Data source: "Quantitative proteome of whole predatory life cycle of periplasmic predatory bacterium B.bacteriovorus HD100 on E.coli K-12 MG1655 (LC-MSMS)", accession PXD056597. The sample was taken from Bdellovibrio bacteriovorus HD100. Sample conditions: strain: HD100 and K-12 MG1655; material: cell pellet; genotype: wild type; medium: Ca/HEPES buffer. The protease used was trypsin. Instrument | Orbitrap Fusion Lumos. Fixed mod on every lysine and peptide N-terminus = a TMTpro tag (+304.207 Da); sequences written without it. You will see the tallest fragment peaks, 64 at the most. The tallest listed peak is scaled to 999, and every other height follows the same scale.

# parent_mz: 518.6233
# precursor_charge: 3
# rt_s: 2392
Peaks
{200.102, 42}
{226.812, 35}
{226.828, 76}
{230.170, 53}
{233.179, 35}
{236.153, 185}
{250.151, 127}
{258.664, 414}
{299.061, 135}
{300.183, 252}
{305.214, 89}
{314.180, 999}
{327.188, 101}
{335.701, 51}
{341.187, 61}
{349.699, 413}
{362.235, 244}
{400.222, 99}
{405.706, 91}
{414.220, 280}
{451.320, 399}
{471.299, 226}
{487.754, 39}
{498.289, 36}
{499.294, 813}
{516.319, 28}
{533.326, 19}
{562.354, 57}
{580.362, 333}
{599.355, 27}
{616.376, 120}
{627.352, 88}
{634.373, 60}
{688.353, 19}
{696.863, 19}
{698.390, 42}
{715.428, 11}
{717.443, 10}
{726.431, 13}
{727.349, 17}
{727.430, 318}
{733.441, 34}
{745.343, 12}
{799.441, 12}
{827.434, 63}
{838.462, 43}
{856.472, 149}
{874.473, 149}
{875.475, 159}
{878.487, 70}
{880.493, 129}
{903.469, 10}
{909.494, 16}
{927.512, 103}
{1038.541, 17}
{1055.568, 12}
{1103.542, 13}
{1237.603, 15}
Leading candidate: GHQAEFEK
How sure: 99%
Modified residues: only the fixed ones; Calculated mass: 1552.8495 Da; Precursor mass error: -0.9 ppm; Cleavages seen: 7 of 7; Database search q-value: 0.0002; Protein: Hemerythrin-like domain-containing protein (Bd3532, Q6MHK9); Order not shown by the fragments: none
Interpreted peaks:
451.320	y1
580.362	y2
727.430	y3
856.472	y4
927.512	y5
1055.568	y6
362.235	b1
499.294	b2
250.151	b2++
627.352	b3
314.180	b3++
698.390	b4
349.699	b4++
827.434	b5
414.220	b5++
487.754	b6++
1103.542	b7
562.354	y2-H2O
838.462	y4-H2O
909.494	y5-H2O
1038.541	y6-NH3
341.187	b4-NH3++
405.706	b5-NH3++
471.299	a2
599.355	a3
799.441	a5
200.102	internal-QA
305.214	intact tag